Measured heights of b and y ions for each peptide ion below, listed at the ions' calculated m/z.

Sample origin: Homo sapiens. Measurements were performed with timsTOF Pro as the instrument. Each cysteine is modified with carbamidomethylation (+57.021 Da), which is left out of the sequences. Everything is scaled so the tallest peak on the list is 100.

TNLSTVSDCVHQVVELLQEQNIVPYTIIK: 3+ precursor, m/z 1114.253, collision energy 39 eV
m/z 216.098 intensité 100 b2
m/z 260.197 intensité 37 y2
m/z 373.281 intensité 98 y3
m/z 416.214 intensité 49 b4
m/z 474.329 intensité 76 y4
m/z 637.392 intensité 41 y5
m/z 734.445 intensité 98 y6
m/z 818.389 intensité 83 b8
m/z 833.513 intensité 54 y7
m/z 835.396 intensité 56 b15(2+)
m/z 891.938 intensité 86 b16(2+)
m/z 946.597 intensité 17 y8
m/z 948.480 intensité 67 b17(2+)
m/z 1012.510 intensité 63 b18(2+)
m/z 1060.640 intensité 42 y9
m/z 1077.031 intensité 51 b19(2+)
m/z 1077.488 intensité 31 b10
m/z 1188.699 intensité 68 y10
m/z 1254.624 intensité 47 b22(2+)
m/z 1304.158 intensité 71 b23(2+)
m/z 1317.741 intensité 33 y11
m/z 1319.699 intensité 72 y22(2+)
m/z 1441.674 intensité 50 b13
m/z 1445.800 intensité 79 y12

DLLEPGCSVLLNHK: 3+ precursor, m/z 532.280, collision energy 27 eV
m/z 229.118 intensité 32 b2
m/z 284.172 intensité 29 y2
m/z 342.202 intensité 22 b3
m/z 398.215 intensité 17 y3
m/z 405.745 intensité 38 y7(2+)
m/z 471.245 intensité 31 b4
m/z 485.761 intensité 34 y8(2+)
m/z 511.299 intensité 33 y4
m/z 514.271 intensité 39 y9(2+)
m/z 562.798 intensité 100 y10(2+)
m/z 624.383 intensité 24 y5
m/z 627.319 intensité 28 y11(2+)
m/z 723.451 intensité 27 y6
m/z 810.483 intensité 22 y7
m/z 872.382 intensité 16 b8
m/z 970.514 intensité 23 y8
m/z 1027.535 intensité 19 y9
m/z 1124.588 intensité 14 y10

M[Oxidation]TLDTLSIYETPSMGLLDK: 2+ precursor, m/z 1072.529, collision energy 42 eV
m/z 249.090 intensité 62 b2
m/z 362.174 intensité 67 b3
m/z 375.224 intensité 100 y3
m/z 477.201 intensité 40 b4
m/z 545.329 intensité 36 y5
m/z 578.249 intensité 33 b5
m/z 676.370 intensité 43 y6
m/z 691.333 intensité 23 b6
m/z 763.402 intensité 34 y7
m/z 778.365 intensité 84 b7
m/z 860.455 intensité 78 y8
m/z 891.449 intensité 30 b8
m/z 961.502 intensité 35 y9
m/z 1054.513 intensité 41 b9
m/z 1090.545 intensité 44 y10
m/z 1183.555 intensité 32 b10
m/z 1253.608 intensité 90 y11
m/z 1284.603 intensité 19 b11
m/z 1366.692 intensité 60 y12
m/z 1453.724 intensité 14 y13

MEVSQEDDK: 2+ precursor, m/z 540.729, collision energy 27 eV
m/z 261.090 intensité 100 b2
m/z 634.268 intensité 80 y5
m/z 704.292 intensité 26 b6
m/z 721.300 intensité 48 y6
m/z 820.368 intensité 52 y7
m/z 949.411 intensité 46 y8

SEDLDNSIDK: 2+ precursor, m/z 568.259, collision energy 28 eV
m/z 217.082 intensité 23 b2
m/z 262.140 intensité 23 y2
m/z 332.109 intensité 51 b3
m/z 375.224 intensité 15 y3
m/z 445.193 intensité 8 b4
m/z 462.256 intensité 23 y4
m/z 560.220 intensité 26 b5
m/z 576.299 intensité 22 y5
m/z 691.326 intensité 100 y6
m/z 804.410 intensité 39 y7
m/z 919.437 intensité 44 y8
m/z 989.406 intensité 13 b9
m/z 1048.479 intensité 11 y9

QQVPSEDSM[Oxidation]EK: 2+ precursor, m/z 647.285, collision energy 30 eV
m/z 257.124 intensité 63 b2
m/z 356.193 intensité 72 b3
m/z 510.223 intensité 69 y4
m/z 625.250 intensité 41 y5
m/z 754.292 intensité 35 y6
m/z 841.324 intensité 38 y7
m/z 938.377 intensité 100 y8
m/z 1037.446 intensité 22 y9

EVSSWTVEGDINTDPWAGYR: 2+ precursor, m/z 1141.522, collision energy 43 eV
m/z 316.150 intensité 59 b3
m/z 338.182 intensité 38 y2
m/z 395.204 intensité 44 y3
m/z 466.241 intensité 72 y4
m/z 589.262 intensité 44 b5
m/z 652.320 intensité 38 y5
m/z 690.309 intensité 38 b6
m/z 749.373 intensité 100 y6
m/z 789.378 intensité 12 b7
m/z 864.400 intensité 90 y7
m/z 918.420 intensité 62 b8
m/z 965.448 intensité 42 y8
m/z 975.442 intensité 34 b9
m/z 1079.490 intensité 30 y9
m/z 1203.553 intensité 28 b11
m/z 1307.601 intensité 19 y11
m/z 1364.623 intensité 32 y12
m/z 1493.666 intensité 5 y13

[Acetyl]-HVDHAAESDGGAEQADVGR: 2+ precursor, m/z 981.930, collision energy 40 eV
m/z 531.231 intensité 70 b4
m/z 602.268 intensité 100 b5
m/z 673.305 intensité 41 b6
m/z 802.348 intensité 59 b7
m/z 889.380 intensité 59 b8
m/z 1290.556 intensité 22 y13
m/z 1361.593 intensité 24 y14

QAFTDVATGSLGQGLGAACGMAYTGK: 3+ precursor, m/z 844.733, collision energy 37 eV
m/z 204.134 intensité 73 y2
m/z 305.182 intensité 29 y3
m/z 347.171 intensité 65 b3
m/z 444.191 intensité 52 y8(2+)
m/z 468.245 intensité 66 y4
m/z 515.228 intensité 63 y10(2+)
m/z 539.282 intensité 48 y5
m/z 563.246 intensité 48 b5
m/z 600.281 intensité 49 y12(2+)
m/z 628.792 intensité 78 y13(2+)
m/z 662.314 intensité 29 b6
m/z 670.323 intensité 100 y6
m/z 692.821 intensité 70 y14(2+)
m/z 721.332 intensité 48 y15(2+)
m/z 727.344 intensité 39 y7
m/z 733.352 intensité 32 b7
m/z 777.874 intensité 59 y16(2+)
m/z 834.399 intensité 27 b8
m/z 849.901 intensité 42 y18(2+)
m/z 887.375 intensité 51 y8
m/z 891.421 intensité 28 b9
m/z 935.943 intensité 24 y20(2+)
m/z 958.412 intensité 33 y9
m/z 978.453 intensité 35 b10
m/z 1029.449 intensité 20 y10
m/z 1086.471 intensité 37 y11
m/z 1091.537 intensité 47 b11
m/z 1167.049 intensité 40 y24(2+)
m/z 1199.555 intensité 41 y12
m/z 1202.567 intensité 29 y25(2+)
m/z 1256.576 intensité 24 y13
m/z 1384.635 intensité 51 y14
m/z 1446.722 intensité 5 b15
m/z 1503.744 intensité 19 b16